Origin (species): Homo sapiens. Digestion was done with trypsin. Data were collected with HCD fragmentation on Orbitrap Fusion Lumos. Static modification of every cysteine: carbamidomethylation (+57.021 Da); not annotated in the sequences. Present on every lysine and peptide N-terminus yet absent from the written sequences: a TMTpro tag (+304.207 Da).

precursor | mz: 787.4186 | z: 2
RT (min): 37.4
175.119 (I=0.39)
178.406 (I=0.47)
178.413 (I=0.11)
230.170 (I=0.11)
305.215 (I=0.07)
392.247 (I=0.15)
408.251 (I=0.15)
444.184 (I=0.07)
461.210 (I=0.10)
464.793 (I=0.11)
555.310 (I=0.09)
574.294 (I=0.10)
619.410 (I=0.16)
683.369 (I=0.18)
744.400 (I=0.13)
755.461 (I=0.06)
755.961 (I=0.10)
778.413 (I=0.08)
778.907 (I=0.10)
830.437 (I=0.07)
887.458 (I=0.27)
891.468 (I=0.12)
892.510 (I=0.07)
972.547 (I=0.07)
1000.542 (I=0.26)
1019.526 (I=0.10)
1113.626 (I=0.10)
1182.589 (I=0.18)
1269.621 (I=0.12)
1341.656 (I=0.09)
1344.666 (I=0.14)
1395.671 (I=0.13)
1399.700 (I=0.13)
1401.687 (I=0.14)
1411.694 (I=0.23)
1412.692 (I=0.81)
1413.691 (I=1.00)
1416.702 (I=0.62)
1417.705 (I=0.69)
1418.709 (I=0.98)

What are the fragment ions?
[(175.119, "y1 +R"), (461.210, "y4 +GND"), (574.294, "y5 +I"), (744.400, "y7 +GI"), (891.468, "y8 +F"), (1019.526, "y9 +Q"), (1182.589, "y10 +Y"), (392.247, "b1 +S"), (555.310, "b2 +Y"), (683.369, "b3 +Q"), (830.437, "b4 +F"), (887.458, "b5 +G"), (1000.542, "b6 +I"), (1113.626, "b7 +I"), (444.184, "y4-NH3"), (972.547, "a6"), (778.413, "p-H2O++"), (778.907, "p-NH3++"), (305.215, "intact tag")]

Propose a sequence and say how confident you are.
1. SYQFGIIGNDR	99%

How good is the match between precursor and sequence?
A theoretical m/z of 787.4183 puts the error at +0.3 ppm.

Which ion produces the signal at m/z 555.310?
At m/z 555.310 the ion is b2, which denotes the first 2 residues (SY), charge 1+.